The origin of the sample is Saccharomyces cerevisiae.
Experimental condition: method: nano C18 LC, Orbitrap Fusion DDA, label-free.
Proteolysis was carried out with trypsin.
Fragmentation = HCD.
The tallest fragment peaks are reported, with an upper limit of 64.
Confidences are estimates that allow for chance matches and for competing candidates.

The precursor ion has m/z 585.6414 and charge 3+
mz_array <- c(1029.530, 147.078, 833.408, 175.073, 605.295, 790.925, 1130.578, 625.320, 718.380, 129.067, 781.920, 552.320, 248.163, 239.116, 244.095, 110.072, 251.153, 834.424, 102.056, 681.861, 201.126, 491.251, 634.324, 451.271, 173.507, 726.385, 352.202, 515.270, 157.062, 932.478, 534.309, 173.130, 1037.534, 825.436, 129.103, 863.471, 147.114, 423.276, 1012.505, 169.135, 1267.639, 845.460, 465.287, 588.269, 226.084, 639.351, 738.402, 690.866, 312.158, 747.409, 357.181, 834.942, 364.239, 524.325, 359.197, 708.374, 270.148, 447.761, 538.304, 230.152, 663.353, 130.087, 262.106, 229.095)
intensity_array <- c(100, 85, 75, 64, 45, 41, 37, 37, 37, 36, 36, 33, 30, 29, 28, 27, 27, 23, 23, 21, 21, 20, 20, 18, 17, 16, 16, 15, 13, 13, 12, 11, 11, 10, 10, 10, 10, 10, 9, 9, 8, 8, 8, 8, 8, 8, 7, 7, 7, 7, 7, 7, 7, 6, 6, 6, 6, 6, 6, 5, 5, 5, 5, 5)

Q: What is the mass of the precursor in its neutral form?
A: That works out to 1753.902 Da: (m/z − 1.00728) × 3.

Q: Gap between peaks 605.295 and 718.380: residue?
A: Observed difference: 113.085. Matching residue: leucine or isoleucine (L/I). Residue mass: 113.084.

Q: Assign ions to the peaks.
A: y9 at 1029.530 | a2 at 147.078 | y7 at 833.408 | b2 at 175.073 | y5 at 605.295 | y14(2+) at 790.925 | y10 at 1130.578 | y11-18(2+) at 625.320 | y6 at 718.380 | y14-18(2+) at 781.920 | y2 at 248.163 | int(HT) at 239.116 | b3-18 at 244.095 | imm. H at 110.072 | int(LH) at 251.153 | imm. E at 102.056 | y12-18(2+) at 681.861 | int(SL) at 201.126 | y4 at 491.251 | y11(2+) at 634.324 | int(SLLH) at 451.271 | b7 at 726.385 | int(LHT) at 352.202 | y9(2+) at 515.270 | b2-18 at 157.062 | y8 at 932.478 | int(SL-28) at 173.130 | b10 at 1037.534 | y15-18(2+) at 825.436 | y1-18 at 129.103 | y1 at 147.114 | y9-17 at 1012.505 | y11 at 1267.639 | int(LLHT) at 465.287 | y5-17 at 588.269 | y13-18(2+) at 738.402 | y12(2+) at 690.866 | int(PVD) at 312.158 | y13(2+) at 747.409 | b4-18 at 357.181 | int(LLH) at 364.239 | y3-18 at 359.197 | b7-18 at 708.374 | y2-18 at 230.152 | y1-17 at 130.087 | b3 at 262.106 | int(NN) at 229.095

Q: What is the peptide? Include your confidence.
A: SSSLLHTPVDLNNETK
Estimated probability: 0.99

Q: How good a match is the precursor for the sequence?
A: The theoretical m/z is 585.6355, which gives an error of +10.1 ppm.

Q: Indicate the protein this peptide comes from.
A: 5-methyltetrahydropteroyltriglutamate--homocysteine methyltransferase (MET6, P05694), residues 334 to 349.

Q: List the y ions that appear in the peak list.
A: y1, y2, y4, y5, y6, y7, y8, y9, y10, y11, y12, y13 and y14.